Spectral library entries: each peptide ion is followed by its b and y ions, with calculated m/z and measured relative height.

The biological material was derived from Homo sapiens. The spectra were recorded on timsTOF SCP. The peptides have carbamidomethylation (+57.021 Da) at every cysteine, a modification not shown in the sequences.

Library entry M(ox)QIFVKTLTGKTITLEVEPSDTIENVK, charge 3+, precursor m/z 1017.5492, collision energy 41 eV
632.360 [6] b11++
635.322 [49] b5+
703.398 [15] y6+
739.426 [29] b13++
789.950 [100] b14++
846.492 [17] b15++
905.457 [25] y8+
911.013 [59] b16++
960.547 [60] b17++
977.549 [35] b8+
1002.510 [63] y9+
1025.069 [66] b18++
1131.553 [44] y10+
1263.713 [70] b11+
1331.731 [49] y24++

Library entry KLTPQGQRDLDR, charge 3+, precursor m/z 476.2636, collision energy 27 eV
242.186 [9] b2+
290.146 [4] y2+
343.234 [15] b3+
403.230 [13] y3+
430.223 [9] y7++
494.252 [12] y8++
512.780 [1] b9++
518.257 [10] y4+
542.778 [92] y9++
569.322 [6] b10++
593.302 [100] y10++
625.367 [5] b6+
626.836 [8] b11++
649.844 [92] y11++
674.358 [1] y5+
987.497 [3] y8+
1084.549 [3] y9+

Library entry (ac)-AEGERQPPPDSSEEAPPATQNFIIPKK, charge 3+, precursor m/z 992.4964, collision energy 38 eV
372.261 [100] y3+
373.252 [43] y6++
485.345 [48] y4+
585.263 [22] b5+
677.398 [81] y12++
712.917 [47] y13++
713.321 [64] b6+
776.332 [30] b14++
810.374 [49] b7+
928.991 [44] y17++
987.599 [45] y8+
1088.646 [11] y9+
1119.506 [30] b10+
1353.789 [30] y12+
1622.693 [51] b15+

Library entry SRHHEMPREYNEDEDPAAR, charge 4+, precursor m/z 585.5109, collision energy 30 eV
244.140 [9] b2+
246.156 [14] y2+
259.633 [15] b4++
317.193 [13] y3+
324.154 [56] b5++
381.199 [13] b3+
389.674 [9] b6++
414.246 [100] y4+
438.201 [9] b7++
516.251 [13] b8++
518.258 [17] b4+
529.273 [36] y5+
580.773 [12] b9++
590.249 [20] y10++
647.301 [4] b5+
658.315 [10] y6+
662.304 [14] b10++
719.326 [19] b11++
773.342 [26] y7+
778.341 [10] b6+
781.348 [14] y13++
783.847 [15] b12++
841.360 [17] b13++
846.868 [11] y14++
902.385 [12] y8+
905.882 [17] b14++
911.389 [10] y15++
963.395 [12] b15++
1016.428 [11] y9+

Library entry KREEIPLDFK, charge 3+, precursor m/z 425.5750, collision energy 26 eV
272.148 [98] b4++
294.181 [71] y2+
310.176 [100] y5++
409.208 [71] y3+
491.272 [86] b8++
522.292 [45] y4+
543.289 [92] b4+
619.345 [81] y5+
656.373 [40] b5+
732.429 [16] y6+

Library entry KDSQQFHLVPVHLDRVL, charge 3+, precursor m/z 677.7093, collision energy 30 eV
376.724 [81] y6++
387.271 [60] y3+
436.206 [100] b7++
474.785 [82] y8++
492.749 [73] b8++
524.319 [59] y9++
542.283 [83] b9++
580.861 [66] y10++
615.382 [27] y5+
752.441 [49] y6+
822.928 [71] b14++
851.510 [59] y7+
948.562 [45] y8+
1083.558 [32] b9+

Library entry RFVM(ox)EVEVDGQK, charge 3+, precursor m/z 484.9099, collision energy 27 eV
275.171 [9] y2+
275.644 [15] b4++
304.177 [13] b2+
332.193 [17] y3+
340.165 [19] b5++
387.703 [2] y7++
403.245 [60] b3+
447.220 [28] y4+
454.221 [10] b7++
546.288 [33] y5+
550.281 [31] b4+
561.268 [3] b9++
675.331 [100] y6+
679.323 [50] b5+
774.399 [4] y7+
778.392 [7] b6+
903.442 [6] y8+
907.434 [9] b7+
1050.477 [8] y9+